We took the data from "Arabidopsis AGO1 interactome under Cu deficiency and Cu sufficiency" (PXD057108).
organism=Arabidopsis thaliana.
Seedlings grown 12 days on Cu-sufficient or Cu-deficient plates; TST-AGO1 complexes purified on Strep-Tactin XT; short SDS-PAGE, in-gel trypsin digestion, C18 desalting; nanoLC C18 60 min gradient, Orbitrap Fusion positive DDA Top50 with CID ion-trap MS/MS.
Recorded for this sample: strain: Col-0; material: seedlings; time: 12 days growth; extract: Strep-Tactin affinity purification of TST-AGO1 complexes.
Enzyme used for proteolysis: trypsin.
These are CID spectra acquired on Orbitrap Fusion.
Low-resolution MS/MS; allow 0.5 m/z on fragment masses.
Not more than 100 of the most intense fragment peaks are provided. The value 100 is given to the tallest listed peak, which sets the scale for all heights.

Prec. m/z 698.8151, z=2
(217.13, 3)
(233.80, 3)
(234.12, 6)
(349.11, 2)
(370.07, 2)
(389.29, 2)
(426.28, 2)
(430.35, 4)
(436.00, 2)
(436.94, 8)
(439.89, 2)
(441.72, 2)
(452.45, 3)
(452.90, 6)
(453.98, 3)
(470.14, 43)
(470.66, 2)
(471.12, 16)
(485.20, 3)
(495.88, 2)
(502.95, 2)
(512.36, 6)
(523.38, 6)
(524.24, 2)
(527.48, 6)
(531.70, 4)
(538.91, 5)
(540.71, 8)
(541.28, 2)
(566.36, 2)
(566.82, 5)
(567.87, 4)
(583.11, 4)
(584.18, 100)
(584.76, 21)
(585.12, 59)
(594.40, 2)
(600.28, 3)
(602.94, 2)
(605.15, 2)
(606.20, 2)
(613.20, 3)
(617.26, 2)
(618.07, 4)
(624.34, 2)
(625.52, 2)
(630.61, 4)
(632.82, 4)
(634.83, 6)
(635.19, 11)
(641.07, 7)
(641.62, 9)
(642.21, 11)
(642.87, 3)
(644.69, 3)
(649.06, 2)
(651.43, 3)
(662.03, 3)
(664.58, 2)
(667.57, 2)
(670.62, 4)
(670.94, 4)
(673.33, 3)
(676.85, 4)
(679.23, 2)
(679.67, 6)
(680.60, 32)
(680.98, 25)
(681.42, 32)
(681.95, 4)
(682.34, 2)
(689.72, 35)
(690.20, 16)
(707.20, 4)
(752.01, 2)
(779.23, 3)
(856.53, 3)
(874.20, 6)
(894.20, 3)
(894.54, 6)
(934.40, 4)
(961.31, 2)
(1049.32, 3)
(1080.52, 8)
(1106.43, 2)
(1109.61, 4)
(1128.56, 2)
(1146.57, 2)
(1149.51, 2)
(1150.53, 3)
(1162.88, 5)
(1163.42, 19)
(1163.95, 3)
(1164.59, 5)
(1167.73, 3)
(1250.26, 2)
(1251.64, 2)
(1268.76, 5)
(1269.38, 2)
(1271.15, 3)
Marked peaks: y2-NH3 = 217.13, y2 = 234.12, y3 = 349.11, b6-H2O = 485.20, y5 = 523.38, y5 M+1 = 524.24, y11^2 = 584.18, b7-H2O = 600.28, y12^2 = 635.19, y6 = 651.43, precursor-H2O^2 = 689.72, b9-H2O = 856.53, y8 = 894.54, b10 = 961.31, y10 = 1080.52, y11-H2O = 1149.51, y11-NH3 = 1150.53, b12 = 1163.42
Proposed sequence: GATSGEDKQSSDSK (0.99)
Modified residues: none; Formula: C53H89N17O27; Cleavages seen: 9 of 13; Measured neutral mass: 1395.616 Da; Order taken from the database: G1-A2, G5-E6, D7-K8, S13-K14